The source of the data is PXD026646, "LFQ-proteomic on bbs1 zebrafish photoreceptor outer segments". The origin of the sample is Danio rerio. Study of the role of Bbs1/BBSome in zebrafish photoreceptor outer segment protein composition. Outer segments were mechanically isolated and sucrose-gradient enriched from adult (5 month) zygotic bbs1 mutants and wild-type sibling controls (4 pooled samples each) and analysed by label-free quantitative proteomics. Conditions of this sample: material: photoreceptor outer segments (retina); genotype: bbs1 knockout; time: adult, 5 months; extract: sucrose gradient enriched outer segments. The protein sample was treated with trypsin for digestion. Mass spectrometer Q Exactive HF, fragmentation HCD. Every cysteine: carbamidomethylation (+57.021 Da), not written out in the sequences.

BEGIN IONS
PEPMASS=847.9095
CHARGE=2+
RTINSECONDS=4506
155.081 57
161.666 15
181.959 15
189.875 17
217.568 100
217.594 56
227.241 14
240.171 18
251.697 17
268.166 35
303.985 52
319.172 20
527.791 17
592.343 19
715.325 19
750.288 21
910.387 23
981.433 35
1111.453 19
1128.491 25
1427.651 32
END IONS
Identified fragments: y3 +GSR (319.172) | y8 (910.387) | y9 +A (981.433) | y10 +F (1128.491) | y13 +PTT (1427.651) | b2 +PG (155.081) | b3 +L (268.166) | y10-17 (1111.453) | a3 (240.171)
Best candidate: PGLPTTFATLDM(ox)DGSR [good]
PTMs: oxidation on M12 | Molecular formula: C72H115N19O26S | Calculated mass: 1693.7981 Da | Precursor mass error: +3.7 ppm | Matched intensity: 42% | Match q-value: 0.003 | Protein: Gephyrin (gphnb, A0A8M9PSF7) | Measured neutral mass: 1693.804 Da